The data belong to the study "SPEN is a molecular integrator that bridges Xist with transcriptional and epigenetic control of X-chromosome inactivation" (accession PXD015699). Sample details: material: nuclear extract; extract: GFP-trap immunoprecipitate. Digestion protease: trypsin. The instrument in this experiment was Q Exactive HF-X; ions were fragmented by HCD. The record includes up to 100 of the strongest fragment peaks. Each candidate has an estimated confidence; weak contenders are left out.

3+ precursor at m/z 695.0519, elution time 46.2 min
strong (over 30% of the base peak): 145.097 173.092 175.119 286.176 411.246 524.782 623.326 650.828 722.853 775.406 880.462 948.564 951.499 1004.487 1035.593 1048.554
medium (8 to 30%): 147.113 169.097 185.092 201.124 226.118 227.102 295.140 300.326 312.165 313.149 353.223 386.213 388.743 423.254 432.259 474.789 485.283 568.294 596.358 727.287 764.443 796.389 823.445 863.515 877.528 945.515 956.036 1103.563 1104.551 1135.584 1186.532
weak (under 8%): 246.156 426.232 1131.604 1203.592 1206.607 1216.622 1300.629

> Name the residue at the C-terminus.
Arginine [R].

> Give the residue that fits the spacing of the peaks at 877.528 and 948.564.
The spacing comes out at 71.036. That corresponds to alanine (A), residue mass 71.037.

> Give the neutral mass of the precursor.
Neutral mass: 2082.134 Da; formula: (m/z − 1.00728) × 3.

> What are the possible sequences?
- TAPARVPALASPAGSLPDHVR - firm, 99%

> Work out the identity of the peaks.
ion	m/z
y1	175.119
y3	411.246
y5	623.326
y5++	312.165
y7	823.445
y8	880.462
y9	951.499
y10	1048.554
y10++	524.782
y11	1135.584
y11++	568.294
y12	1206.607
y19++	956.036
b2	173.092
b6	596.358
b8	764.443
b9	877.528
b10	948.564
b10++	474.789
b11	1035.593
a2	145.097
internal AP	169.097
internal SP	185.092
internal SL	201.124
internal PAG	226.118
internal SPAG	313.149
internal PAGSL	426.232

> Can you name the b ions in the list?
b2, b6, b8, b9, b10 and b11.